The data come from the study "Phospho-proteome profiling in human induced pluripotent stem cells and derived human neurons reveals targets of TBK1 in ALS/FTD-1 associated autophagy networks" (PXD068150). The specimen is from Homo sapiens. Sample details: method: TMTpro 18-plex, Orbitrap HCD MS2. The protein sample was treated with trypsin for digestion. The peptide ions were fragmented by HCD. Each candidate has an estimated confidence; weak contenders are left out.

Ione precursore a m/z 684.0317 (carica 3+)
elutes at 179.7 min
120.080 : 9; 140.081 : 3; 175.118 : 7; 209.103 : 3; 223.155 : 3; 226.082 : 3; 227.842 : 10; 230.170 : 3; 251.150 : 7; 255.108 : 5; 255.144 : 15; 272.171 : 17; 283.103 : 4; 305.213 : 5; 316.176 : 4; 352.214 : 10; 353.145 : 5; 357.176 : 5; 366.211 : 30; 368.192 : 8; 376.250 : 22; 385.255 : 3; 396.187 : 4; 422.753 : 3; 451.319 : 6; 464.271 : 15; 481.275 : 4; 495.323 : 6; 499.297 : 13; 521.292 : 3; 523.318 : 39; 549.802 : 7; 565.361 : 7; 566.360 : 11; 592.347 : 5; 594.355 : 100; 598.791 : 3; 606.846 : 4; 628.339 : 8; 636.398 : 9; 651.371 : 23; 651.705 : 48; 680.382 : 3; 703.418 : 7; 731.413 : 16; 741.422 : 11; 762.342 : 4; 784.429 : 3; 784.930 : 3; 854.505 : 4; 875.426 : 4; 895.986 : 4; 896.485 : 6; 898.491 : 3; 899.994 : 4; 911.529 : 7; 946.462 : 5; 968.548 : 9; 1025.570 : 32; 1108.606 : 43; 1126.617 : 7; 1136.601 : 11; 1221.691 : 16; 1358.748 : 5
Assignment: [TMTpro]-AFAHIT[Phospho]GGGLLENIPR
P(correct): 99%
Other contenders: n/a
Modifications: a TMTpro tag on the N-terminus and phosphorylation on T6; Formula: C83[13C]7H146N23[15N]2O27P; Calculated monoisotopic mass: 2049.0733 Da; Precursor mass error: -0.0 ppm; Cleavages seen: 15 of 15; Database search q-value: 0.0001; From protein: Trifunctional purine biosynthetic protein adenosine-3 (GART, P22102); Position in protein: 677-692; Organism: Homo sapiens; Precursor neutral mass: 2049.073 Da; Residues whose order the peaks leave open: none
Annotated peaks: 120.080 [F immonium], 175.118 [y1], 209.103 [int(AH)], 223.155 [int(HI-CO)], 251.150 [int(HI)], 255.144 [y2-NH3], 272.171 [y2], 305.213 [cleaved tag], 357.176 [int(LEN)], 366.211 [b4++], 376.250 [b1], 385.255 [y3], 422.753 [b5++], 464.271 [b6-H3PO4++], 495.323 [a2], 499.297 [y4], 521.292 [b8-H3PO4++], 523.318 [b2], 549.802 [b9-H3PO4++], 566.360 [a3], 594.355 [b3], 598.791 [b9++], 628.339 [y5], 651.371 [precursor-H3PO4+++], 651.705 [precursor-H3PO4+++ isotope], 703.418 [a4], 731.413 [b4], 741.422 [y6], 784.429 [b13-H3PO4++], 784.930 [b13-H3PO4++ isotope], 854.505 [y7], 911.529 [y8], 968.548 [y9], 1025.570 [y10], 1108.606 [y11-H3PO4], 1221.691 [y12-H3PO4], 1358.748 [y13-H3PO4]